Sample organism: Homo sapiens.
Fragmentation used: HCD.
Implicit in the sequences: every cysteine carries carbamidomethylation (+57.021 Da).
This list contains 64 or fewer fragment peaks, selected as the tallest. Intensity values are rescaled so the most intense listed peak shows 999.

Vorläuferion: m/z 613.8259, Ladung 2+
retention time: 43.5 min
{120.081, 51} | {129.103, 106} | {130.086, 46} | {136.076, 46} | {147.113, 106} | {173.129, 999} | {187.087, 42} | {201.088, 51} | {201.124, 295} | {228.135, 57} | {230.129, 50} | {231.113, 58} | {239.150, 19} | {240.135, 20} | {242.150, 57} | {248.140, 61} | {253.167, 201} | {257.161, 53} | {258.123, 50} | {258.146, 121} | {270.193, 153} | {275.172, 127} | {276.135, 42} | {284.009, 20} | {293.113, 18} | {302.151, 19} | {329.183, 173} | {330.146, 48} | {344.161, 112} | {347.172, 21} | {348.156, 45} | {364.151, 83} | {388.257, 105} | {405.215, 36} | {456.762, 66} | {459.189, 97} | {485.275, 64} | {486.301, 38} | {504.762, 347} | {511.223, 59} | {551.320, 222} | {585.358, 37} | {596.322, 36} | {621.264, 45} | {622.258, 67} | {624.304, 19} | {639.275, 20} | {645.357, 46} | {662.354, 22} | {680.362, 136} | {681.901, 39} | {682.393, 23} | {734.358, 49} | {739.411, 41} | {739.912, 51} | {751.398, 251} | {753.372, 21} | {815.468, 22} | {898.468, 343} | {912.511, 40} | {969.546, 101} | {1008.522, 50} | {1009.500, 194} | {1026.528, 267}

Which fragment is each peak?
120.081: immonium F
129.103: y(1)-H2O
130.086: y(1)-NH3
136.076: immonium Y
147.113: y(1)
173.129: a(2)
201.088: internal AE
201.124: b(2)
228.135: internal VQ
242.150: internal IQ
248.140: internal QF-CO
257.161: y(2)-H2O
258.146: y(2)-NH3
275.172: y(2)
276.135: internal QF
293.113: internal EY
329.183: b(3)
330.146: internal FAE-H2O
347.172: internal QFA
348.156: internal FAE
364.151: internal AEY
388.257: y(3)
405.215: internal YIQ
504.762: y(8)-H2O(2+)
511.223: internal FAEY
551.320: y(4)
662.354: y(5)-H2O
680.362: y(5)
751.398: y(6)
898.468: y(7)
1008.522: y(8)-H2O
1009.500: y(8)-NH3
1026.528: y(8)

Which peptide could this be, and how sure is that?
1) TVQFAEYIQK (very strong)

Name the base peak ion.
The ion a(2) accounts for m/z 173.129: the first 2 residues (TV), charge 1+, minus CO.

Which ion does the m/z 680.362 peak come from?
The peak at m/z 680.362 is assigned to y(5), which represents the last 5 residues (EYIQK), charge 1+.

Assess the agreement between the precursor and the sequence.
Using the theoretical m/z of 613.8244, one obtains an error of +2.4 ppm.